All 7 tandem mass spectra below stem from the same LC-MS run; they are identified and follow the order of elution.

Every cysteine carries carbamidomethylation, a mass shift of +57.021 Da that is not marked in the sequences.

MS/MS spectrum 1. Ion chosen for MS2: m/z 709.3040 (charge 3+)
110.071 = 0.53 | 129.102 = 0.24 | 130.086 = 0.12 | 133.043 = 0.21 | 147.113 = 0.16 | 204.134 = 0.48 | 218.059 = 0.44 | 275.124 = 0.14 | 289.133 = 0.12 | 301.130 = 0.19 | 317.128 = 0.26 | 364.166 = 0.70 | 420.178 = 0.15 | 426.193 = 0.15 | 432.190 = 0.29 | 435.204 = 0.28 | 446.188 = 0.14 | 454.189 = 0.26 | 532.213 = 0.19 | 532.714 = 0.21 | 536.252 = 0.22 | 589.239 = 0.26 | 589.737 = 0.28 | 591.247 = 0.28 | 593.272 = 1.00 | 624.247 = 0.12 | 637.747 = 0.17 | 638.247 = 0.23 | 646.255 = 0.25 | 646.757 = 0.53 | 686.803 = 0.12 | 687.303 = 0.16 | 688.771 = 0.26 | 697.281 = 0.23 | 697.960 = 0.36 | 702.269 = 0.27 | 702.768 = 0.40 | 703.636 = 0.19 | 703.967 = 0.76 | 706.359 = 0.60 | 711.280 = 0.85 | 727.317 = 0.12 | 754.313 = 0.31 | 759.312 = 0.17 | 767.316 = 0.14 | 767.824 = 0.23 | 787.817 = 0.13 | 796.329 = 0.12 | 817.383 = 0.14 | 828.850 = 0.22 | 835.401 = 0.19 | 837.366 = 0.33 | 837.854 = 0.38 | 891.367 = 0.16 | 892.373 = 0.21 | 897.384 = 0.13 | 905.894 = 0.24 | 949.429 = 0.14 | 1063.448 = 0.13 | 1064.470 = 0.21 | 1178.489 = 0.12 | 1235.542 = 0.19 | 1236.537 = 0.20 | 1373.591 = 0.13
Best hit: CGVHHYHGDNNELGTACGK
Confidence: 0.99
Error: +2.2 ppm | Precursor neutral mass: 2124.890 Da
Fragment matches: H immonium 110.07, y1-H2O 129.10, y1-NH3 130.09, a1 133.04, y1 147.11, y2 204.13, b2 218.06, HH internal 275.12, a3 289.13, HY internal 301.13, b3 317.13, y3 364.17, a4 426.19, y4 435.20, b7(2+) 446.19, b4 454.19, b9(2+) 532.21, b9(2+) iso1 532.71, y5 536.25, b10(2+) 589.24, b10(2+) iso1 589.74, b5 591.25, y6 593.27, b11-NH3(2+) 637.75, b11-NH3(2+) iso1 638.25, b11(2+) 646.26, y13(2+) 686.80, y13(2+) iso1 687.30, b12-NH3(2+) 702.27, b12-NH3(2+) iso1 702.77, p-NH3(3+) 703.64, y7 706.36, b6 754.31, b13(2+) 767.32, b13(2+) iso1 767.82, y8-H2O 817.38, y8 835.40, b7 891.37, p(2+) 1063.45, y12 1235.54, y12 iso1 1236.54

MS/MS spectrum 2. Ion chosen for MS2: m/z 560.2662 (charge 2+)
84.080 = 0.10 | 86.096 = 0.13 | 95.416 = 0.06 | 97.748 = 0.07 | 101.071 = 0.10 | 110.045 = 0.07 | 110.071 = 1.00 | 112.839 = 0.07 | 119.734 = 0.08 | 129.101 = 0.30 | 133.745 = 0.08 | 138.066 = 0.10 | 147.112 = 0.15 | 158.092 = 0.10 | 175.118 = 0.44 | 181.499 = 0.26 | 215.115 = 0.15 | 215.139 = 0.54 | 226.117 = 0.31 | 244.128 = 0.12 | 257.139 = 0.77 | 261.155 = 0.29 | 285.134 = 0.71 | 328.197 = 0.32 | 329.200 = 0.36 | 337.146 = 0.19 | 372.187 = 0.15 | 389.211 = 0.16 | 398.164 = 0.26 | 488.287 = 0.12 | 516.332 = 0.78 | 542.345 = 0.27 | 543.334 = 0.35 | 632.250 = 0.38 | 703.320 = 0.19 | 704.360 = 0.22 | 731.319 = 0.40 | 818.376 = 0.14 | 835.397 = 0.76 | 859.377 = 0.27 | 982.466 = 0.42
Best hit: HFMSEVQNK
Confidence: 0.99
Error: -0.0 ppm | Precursor neutral mass: 1118.518 Da
Fragment matches: K-NH3 immonium 84.08, Q immonium 101.07, H immonium 110.07, y1-H2O 129.10, y1 147.11, y2-NH3 244.13, a2 257.14, y2 261.16, b2 285.13, y3-NH3 372.19, y3 389.21, b3-H2O 398.16, y4 488.29, b5 632.25, a6 703.32, y6 704.36, b6 731.32, y7-NH3 818.38, y7 835.40, b7 859.38, y8 982.47

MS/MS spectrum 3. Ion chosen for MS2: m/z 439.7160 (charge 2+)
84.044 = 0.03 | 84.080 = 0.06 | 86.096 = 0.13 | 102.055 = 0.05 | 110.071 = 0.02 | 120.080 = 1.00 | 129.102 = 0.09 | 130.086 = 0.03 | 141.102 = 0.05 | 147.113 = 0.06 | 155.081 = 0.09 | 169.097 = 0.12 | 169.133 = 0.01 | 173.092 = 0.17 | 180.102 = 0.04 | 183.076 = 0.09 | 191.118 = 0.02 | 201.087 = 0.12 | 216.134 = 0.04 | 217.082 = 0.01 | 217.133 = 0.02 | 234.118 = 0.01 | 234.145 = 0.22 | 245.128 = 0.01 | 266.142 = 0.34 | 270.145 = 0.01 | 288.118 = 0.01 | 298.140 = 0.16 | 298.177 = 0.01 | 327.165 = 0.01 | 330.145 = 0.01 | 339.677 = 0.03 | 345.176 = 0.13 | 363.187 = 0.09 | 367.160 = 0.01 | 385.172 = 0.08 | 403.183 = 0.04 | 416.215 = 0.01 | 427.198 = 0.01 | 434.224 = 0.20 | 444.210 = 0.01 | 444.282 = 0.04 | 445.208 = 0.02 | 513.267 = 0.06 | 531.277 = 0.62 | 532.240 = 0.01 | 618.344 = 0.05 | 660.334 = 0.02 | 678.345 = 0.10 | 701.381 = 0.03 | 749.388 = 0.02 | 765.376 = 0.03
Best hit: EAFPAESK
Confidence: 0.99
Error: -0.8 ppm | Precursor neutral mass: 877.417 Da
Fragment matches: E-H2O immonium 84.04, K-NH3 immonium 84.08, a1 102.06, F immonium 120.08, y1-H2O 129.10, y1-NH3 130.09, PA-CO internal 141.10, y1 147.11, PA internal 169.10, a2 173.09, b2-H2O 183.08, b2 201.09, y2-H2O 216.13, ES internal 217.08, FP-CO internal 217.13, y2 234.15, FP internal 245.13, y5(2+) 266.14, AES internal 288.12, PAE internal 298.14, b3-H2O 330.15, y6(2+) 339.68, y3-H2O 345.18, y3 363.19, PAES internal 385.17, y4-H2O 416.22, b4-H2O 427.20, y4 434.22, b4 445.21, y5-H2O 513.27, y5 531.28, y6-H2O 660.33, y6 678.35, y7 749.39

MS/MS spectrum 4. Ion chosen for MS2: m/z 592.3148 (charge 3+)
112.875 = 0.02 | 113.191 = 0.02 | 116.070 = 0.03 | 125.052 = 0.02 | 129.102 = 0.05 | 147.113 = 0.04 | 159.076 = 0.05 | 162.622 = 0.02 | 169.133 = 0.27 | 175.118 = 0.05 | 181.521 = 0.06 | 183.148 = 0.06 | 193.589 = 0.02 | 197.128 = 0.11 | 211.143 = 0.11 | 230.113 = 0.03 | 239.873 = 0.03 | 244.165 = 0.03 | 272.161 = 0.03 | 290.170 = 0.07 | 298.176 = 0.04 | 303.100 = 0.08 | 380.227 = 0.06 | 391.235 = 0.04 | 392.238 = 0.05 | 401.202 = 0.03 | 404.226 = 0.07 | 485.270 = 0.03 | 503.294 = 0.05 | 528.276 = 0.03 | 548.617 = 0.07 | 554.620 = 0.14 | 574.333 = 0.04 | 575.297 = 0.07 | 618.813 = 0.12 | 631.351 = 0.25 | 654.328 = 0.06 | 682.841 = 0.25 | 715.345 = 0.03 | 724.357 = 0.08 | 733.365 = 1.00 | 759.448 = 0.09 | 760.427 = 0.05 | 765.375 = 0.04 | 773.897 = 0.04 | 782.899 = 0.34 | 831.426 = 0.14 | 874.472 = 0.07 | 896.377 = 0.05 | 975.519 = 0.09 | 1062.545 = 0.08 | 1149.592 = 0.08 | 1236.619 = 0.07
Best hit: IPVTGASSSTDKGAVTQR
Confidence: 0.99
Error: +0.3 ppm | Precursor neutral mass: 1773.923 Da
Fragment matches: TG internal 159.08, PV-CO internal 169.13, y1 175.12, a2 183.15, PV internal 197.13, b2 211.14, TQ internal 230.11, AVT internal 272.16, PVT internal 298.18, y7(2+) 380.23, y3 404.23, y4 503.29, y17(3+) 554.62, y5 574.33, y11(2+) 575.30, y12(2+) 618.81, y6 631.35, y13(2+) 654.33, y14(2+) 682.84, y15-H2O(2+) 724.36, y15(2+) 733.37, y7 759.45, y16-H2O(2+) 773.90, y16(2+) 782.90, y17(2+) 831.43, y8 874.47, y9 975.52, y10 1062.55, y11 1149.59, y12 1236.62

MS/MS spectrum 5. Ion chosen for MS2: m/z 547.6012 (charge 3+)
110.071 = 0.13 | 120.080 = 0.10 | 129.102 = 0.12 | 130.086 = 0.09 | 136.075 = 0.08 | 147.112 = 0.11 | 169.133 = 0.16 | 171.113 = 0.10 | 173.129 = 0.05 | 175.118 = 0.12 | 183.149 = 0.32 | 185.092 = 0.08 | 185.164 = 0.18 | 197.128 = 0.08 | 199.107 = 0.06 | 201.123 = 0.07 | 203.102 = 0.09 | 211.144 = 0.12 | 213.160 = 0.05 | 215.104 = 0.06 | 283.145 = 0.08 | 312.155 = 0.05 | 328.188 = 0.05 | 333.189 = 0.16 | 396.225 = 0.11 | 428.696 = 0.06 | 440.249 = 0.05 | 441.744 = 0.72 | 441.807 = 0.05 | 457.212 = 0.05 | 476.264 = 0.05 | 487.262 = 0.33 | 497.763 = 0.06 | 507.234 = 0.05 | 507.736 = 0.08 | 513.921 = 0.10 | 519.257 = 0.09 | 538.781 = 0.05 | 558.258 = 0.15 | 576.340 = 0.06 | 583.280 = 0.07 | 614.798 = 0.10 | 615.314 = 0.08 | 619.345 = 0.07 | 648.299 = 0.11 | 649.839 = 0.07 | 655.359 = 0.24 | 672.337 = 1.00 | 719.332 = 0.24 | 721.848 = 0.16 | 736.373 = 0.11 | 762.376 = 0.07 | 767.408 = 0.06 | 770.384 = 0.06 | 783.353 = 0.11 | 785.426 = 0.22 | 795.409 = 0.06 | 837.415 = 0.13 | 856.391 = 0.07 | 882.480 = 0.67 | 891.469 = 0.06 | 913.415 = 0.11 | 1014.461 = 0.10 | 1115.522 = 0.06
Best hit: TPVDLTTGHAEADGTR
Confidence: 0.99
Error: +1.0 ppm | Precursor neutral mass: 1639.782 Da
Fragment matches: H immonium 110.07, a2 171.11, y1 175.12, b2 199.11, PVD internal 312.16, VDL internal 328.19, y3 333.19, y8(2+) 428.70, y9(2+) 457.21, y10(2+) 507.74, y15(3+) 513.92, y5 519.26, y11(2+) 558.26, y12(2+) 614.80, y6 648.30, y7 719.33, y14(2+) 721.85, b8-H2O 767.41, y15(2+) 770.38, y8 856.39, y9 913.42, y10 1014.46, y11 1115.52

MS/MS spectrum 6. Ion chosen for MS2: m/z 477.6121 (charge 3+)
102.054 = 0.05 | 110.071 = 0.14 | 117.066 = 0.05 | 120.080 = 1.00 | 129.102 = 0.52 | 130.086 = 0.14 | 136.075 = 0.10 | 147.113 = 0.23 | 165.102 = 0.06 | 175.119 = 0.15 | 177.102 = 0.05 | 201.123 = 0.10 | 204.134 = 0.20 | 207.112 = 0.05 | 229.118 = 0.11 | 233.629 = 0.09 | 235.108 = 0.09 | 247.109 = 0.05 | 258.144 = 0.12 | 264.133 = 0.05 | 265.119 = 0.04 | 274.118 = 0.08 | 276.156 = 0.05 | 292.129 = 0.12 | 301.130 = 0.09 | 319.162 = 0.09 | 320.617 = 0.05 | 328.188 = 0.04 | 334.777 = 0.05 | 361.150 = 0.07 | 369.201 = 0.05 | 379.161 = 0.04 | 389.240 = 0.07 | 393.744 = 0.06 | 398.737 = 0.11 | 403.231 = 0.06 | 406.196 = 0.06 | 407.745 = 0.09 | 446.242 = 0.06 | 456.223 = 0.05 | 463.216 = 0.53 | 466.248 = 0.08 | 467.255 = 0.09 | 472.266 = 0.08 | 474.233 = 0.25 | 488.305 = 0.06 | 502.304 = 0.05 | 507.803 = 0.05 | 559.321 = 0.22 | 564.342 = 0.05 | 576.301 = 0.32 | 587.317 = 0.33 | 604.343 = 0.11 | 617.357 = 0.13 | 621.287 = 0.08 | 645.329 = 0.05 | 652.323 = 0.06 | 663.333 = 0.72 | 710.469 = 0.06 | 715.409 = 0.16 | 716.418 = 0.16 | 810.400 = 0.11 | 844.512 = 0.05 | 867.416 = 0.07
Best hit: RESTIKVEVLEK
Confidence: 0.99
Error: +0.3 ppm | Precursor neutral mass: 1429.814 Da
Fragment matches: E immonium 102.05, y1-H2O 129.10, y1-NH3 130.09, y1 147.11, y2-H2O 258.14, y2 276.16, VEV internal 328.19, y3 389.24, b7-H2O(2+) 398.74, b7(2+) 407.75, b4-H2O 456.22, b8(2+) 472.27, b4 474.23, y4 488.31, a5 559.32, y10-H2O(2+) 564.34, b5 587.32, y5 617.36, b6 715.41, y6 716.42, y7 844.51

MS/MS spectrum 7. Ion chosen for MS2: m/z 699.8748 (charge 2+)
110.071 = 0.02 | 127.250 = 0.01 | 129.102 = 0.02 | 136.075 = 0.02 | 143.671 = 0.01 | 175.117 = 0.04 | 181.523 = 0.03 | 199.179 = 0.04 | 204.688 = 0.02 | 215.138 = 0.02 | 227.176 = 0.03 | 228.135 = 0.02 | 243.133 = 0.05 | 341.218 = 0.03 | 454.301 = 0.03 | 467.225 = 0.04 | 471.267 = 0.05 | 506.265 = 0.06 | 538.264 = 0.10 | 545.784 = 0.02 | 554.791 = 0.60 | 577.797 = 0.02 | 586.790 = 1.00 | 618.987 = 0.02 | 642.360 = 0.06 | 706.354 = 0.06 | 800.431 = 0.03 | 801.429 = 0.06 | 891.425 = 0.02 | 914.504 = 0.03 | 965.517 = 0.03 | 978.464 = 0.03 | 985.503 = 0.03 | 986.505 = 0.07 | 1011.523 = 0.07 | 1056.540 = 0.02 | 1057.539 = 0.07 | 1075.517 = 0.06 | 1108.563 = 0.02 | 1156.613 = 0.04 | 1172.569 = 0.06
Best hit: LIPPSGQPSLSM(ox)R
Confidence: 0.99
Error: +1.0 ppm | Precursor neutral mass: 1397.735 Da
Fragment matches: y1 175.12, a2 199.18, b2 227.18, PPSGQ internal 467.23, y10-CH4SO(2+) 506.27, y10(2+) 538.26, y11-CH4SO(2+) 554.79, y11(2+) 586.79, y6-CH4SO 642.36, y6 706.35, y8 891.43, y9 978.46, y10-CH4SO 1011.52, y10 1075.52, y11 1172.57

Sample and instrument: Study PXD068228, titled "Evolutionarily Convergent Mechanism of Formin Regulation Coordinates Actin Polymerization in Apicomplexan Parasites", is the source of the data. Taxonomy: Toxoplasma gondii ME49. Conditions of this sample: strain: ME49; extract: in-gel tryptic digest. Protein digestion was performed with trypsin. The experiment used Orbitrap Eclipse as its mass spectrometer.